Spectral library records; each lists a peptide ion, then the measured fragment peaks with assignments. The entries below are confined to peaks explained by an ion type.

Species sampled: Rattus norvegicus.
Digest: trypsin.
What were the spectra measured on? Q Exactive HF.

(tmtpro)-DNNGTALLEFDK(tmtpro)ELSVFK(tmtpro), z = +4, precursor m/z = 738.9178
120.081 39 Imm-F
199.180 4 internal LL-CO
215.139 4 internal LE-CO
227.175 4 internal LL
243.134 8 internal LE
305.214 14 whole tag
420.241 6 b(1)
451.320 46 y(1)
548.336 6 internal DK(tmtpro)
562.352 8 internal K(tmtpro)E
598.388 75 y(2)
648.327 14 b(3)
677.378 13 internal DK(tmtpro)E
695.405 12 internal FDK(tmtpro)
697.457 22 y(3)
705.348 24 b(4)
778.401 7 a(5)
784.489 48 y(4)
788.385 60 b(5)-H2O
806.394 38 b(5)
824.448 29 internal EFDK(tmtpro)
849.438 5 a(6)
859.422 73 b(6)-H2O
860.404 5 b(6)-NH3
877.433 100 b(6)
897.573 11 y(5)
962.521 3 a(7)
972.505 7 b(7)-H2O
990.517 62 b(7)
1026.617 4 y(6)
1103.603 15 b(8)
1232.644 7 b(9)
1458.919 16 y(7)
1573.944 16 y(8)
1721.013 24 y(9)
1832.045 6 y(10)-H2O
1850.058 25 y(10)
1927.031 5 b(12)
1963.139 18 y(11)
2056.084 12 b(13)
Confidence in the match: 0.99

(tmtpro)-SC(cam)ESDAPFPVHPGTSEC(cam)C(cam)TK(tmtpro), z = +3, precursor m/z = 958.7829
110.071 62 Imm-H
217.133 6 internal PF-CO
235.119 5 internal HP
245.128 4 internal PF
305.214 8 whole tag
334.187 6 internal PVH
392.246 6 b(1)
441.249 3 internal PFPV
451.320 12 y(1)
552.275 5 b(2)
552.367 8 y(2)
578.307 3 internal PFPVH
681.318 14 b(3)
712.398 12 y(3)
768.350 5 b(4)
865.363 5 b(5)-H2O
872.427 16 y(4)
883.377 75 b(5)
936.402 3 b(6)-H2O
954.415 100 b(6)
1001.468 8 y(5)
1051.468 16 b(7)
1088.507 9 y(6)
1198.536 65 b(8)
1246.571 18 y(8)
1366.664 10 a(10)
1394.657 34 b(10)
1480.682 7 y(10)
1531.717 11 b(11)
1532.718 12 b(11) iso1
Confidence in the match: 0.99

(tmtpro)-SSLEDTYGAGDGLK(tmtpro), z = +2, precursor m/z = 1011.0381
305.214 7 whole tag
364.252 1 a(1)
392.246 9 b(1)
451.320 22 y(1)
479.278 7 b(2)
564.367 4 a(3)
564.404 3 y(2)
574.352 1 b(3)-H2O
592.362 8 b(3)
621.425 36 y(3)
693.411 2 a(4)
721.405 12 b(4)
736.452 5 y(4)
793.474 16 y(5)
818.421 1 b(5)-H2O
836.432 33 b(5)
864.511 7 y(6)
909.487 2 a(6)
919.468 3 b(6)-H2O
921.532 21 y(7)
937.479 13 b(6)
1072.551 4 a(7)
1082.531 4 b(7)-H2O
1084.597 9 y(8)
1100.544 11 b(7)
1139.545 1 b(8)-H2O
1157.565 11 b(8)
1167.636 1 y(9)-H2O
1185.643 16 y(9)
1200.606 2 a(9)
1210.591 1 b(9)-H2O
1228.601 12 b(9)
1285.624 4 b(10)
1300.670 7 y(10)
1382.640 3 b(11)-H2O
1400.651 24 b(11)
1411.712 1 y(11)-H2O
1429.714 5 y(11)
1457.672 6 b(12)
1570.757 7 b(13)
1629.829 4 y(13)
2021.069 100 precursor
Confidence in the match: 0.99

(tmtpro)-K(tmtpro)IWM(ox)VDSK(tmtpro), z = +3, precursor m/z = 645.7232
305.214 43 whole tag
451.319 47 y(1)
538.351 100 y(2)
653.379 63 y(3)
709.520 23 a(1)
737.515 77 b(1)
752.447 48 y(4)
822.605 32 a(2)
835.483 61 y(5)-CH4SO
850.601 57 b(2)
899.481 12 y(5)
1008.684 63 a(3)
1021.562 68 y(6)-CH4SO
1036.678 72 b(3)
1085.562 7 y(6)
1119.714 39 b(4)-CH4SO
1134.649 32 y(7)-CH4SO
1183.712 24 b(4)
1198.642 11 y(7)
1218.776 17 b(5)-CH4SO
1333.811 61 b(6)-CH4SO
1397.807 23 b(6)
1484.850 13 b(7)
1935.150 88 precursor
Confidence in the match: 0.99

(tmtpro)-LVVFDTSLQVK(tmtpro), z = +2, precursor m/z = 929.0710
120.081 8 Imm-F
305.214 20 whole tag
390.303 14 a(1)
418.298 47 b(1)
451.320 53 y(1)
489.372 5 a(2)
517.367 42 b(2)
550.388 22 y(2)
588.440 3 a(3)
616.435 34 b(3)
660.436 2 y(3)-H2O
661.421 5 y(3)-NH3
678.447 18 y(3)
735.510 3 a(4)
763.504 13 b(4)
791.531 10 y(4)
878.525 25 b(5)
920.066 4 precursor-H2O 2+
979.612 20 y(6)
1048.600 11 b(7)-H2O
1066.612 14 b(7)
1094.638 12 y(7)
1161.684 10 b(8)-H2O
1179.696 8 b(8)
1241.707 18 y(8)
1279.762 2 a(9)
1307.754 21 b(9)
1322.763 2 y(9)-H2O
1340.776 14 y(9)
1406.822 11 b(10)
1439.844 11 y(10)
1857.135 100 precursor
Confidence in the match: 0.99

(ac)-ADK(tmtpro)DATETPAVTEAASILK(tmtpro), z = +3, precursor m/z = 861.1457
114.055 2 b(1)
141.102 5 internal PA-CO
169.097 14 internal PA
187.071 2 internal DA
199.107 2 internal TP
201.123 3 internal VT
203.102 2 internal TE-CO
213.087 3 internal TE-H2O
231.097 8 internal TE
268.165 10 internal PAV
270.145 5 internal TPA
302.135 6 internal ATE
305.214 14 whole tag
314.134 2 internal TET-H2O
332.145 3 internal TET
369.213 7 internal TPAV
401.206 2 internal AVTE
451.320 51 y(1)
498.255 4 internal PAVTE
548.337 2 internal DK(tmtpro)
564.404 83 y(2)
569.292 5 internal PAVTEA
661.384 8 b(3)
663.362 4 internal DK(tmtpro)D
677.488 13 y(3)
764.520 25 y(4)
776.411 22 b(4)
817.544 2 y(5)-H2O
835.556 15 y(5)
847.448 30 b(5)
859.482 2 y(14)-NH3 2+
906.594 10 y(6)
930.486 18 b(6)-H2O
948.496 25 b(6)
1035.636 4 y(7)
1049.545 3 a(7)
1059.527 21 b(7)-H2O
1077.538 43 b(7)
1136.685 6 y(8)
1150.591 7 a(8)
1160.575 35 b(8)-H2O
1178.585 100 b(8)
1257.630 5 b(9)-H2O
1275.634 2 b(9)
1318.677 2 a(10)
1328.666 8 b(10)-H2O
1346.675 21 b(10)
1403.844 4 y(11)
1417.748 2 a(11)
1427.733 6 b(11)-H2O
1445.744 18 b(11)
1528.778 4 b(12)-H2O
1546.791 5 b(12)
1657.825 4 b(13)-H2O
1728.856 2 b(14)-H2O
Confidence in the match: 0.99